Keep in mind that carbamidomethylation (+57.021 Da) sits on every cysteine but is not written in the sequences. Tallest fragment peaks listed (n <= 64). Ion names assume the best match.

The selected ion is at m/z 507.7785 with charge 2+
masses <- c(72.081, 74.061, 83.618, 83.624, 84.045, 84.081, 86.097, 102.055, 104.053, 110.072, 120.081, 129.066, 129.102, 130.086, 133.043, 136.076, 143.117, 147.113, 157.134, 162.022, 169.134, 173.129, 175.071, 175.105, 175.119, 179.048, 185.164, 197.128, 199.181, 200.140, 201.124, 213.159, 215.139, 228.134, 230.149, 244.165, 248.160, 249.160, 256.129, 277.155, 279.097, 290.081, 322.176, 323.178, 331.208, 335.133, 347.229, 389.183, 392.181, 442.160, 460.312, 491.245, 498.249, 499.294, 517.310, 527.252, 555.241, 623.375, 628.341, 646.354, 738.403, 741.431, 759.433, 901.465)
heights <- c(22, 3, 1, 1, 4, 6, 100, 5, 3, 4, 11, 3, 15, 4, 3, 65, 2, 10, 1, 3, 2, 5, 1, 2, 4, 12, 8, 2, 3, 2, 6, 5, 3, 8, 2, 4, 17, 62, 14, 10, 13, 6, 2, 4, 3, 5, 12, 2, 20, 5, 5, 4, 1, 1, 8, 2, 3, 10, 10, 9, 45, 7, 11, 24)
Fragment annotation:
147.113 y1 +K
248.160 y2 +T
347.229 y3 +V
460.312 y4 +L
623.375 y5 +Y
738.403 y6 +D
901.465 y7 +Y
277.155 b2 +LY
392.181 b3 +D
555.241 b4 +Y
129.102 y1-H2O
130.086 y1-NH3
230.149 y2-H2O
249.160 a2
527.252 a4
173.129 int(VT-CO)
185.164 int(LV-CO)
201.124 int(VT)
213.159 int(LV)
279.097 int(YD)
442.160 int(YDY)
72.081 immonium V
74.061 immonium T
84.081 immonium K-NH3
86.097 immonium L/I
136.076 immonium Y
Peptide matches:
1) LYDYLVTK (99%)
Molecular formula: C49H75N9O14 | Calculated mass: 1013.5433 Da | Explained intensity: 73% | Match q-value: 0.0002 | Order not shown by the fragments: none

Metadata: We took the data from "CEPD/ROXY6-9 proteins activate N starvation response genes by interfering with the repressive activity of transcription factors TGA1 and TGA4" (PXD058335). This one is from Arabidopsis thaliana. Proximity labeling (TurboID) was used to identify proteins near the glutaredoxin-like protein ROXY9/CEPD in Arabidopsis roots, to understand how CEPDs activate nitrogen starvation response genes through TGA1/TGA4 transcription factors. Roots from UBQ10:HA2-TurboID-ROXY9 lines (cepd quadruple mutant background) and a UBQ10:HA2-TurboID control line, grown under full-nutrition or full-to-low nitrogen transfer regimes, were biotin-labeled in 4 independent experiments. Sample conditions: strain: Col-0; material: root; treatment: biotin 150 µM, 1 h; extract: streptavidin pull-down of biotinylated proteins. The sample was digested using trypsin. The peptides were measured on Q Exactive HF. These are deconvoluted peaks, so an ion of higher charge, the precursor included, can appear at its 1+ m/z.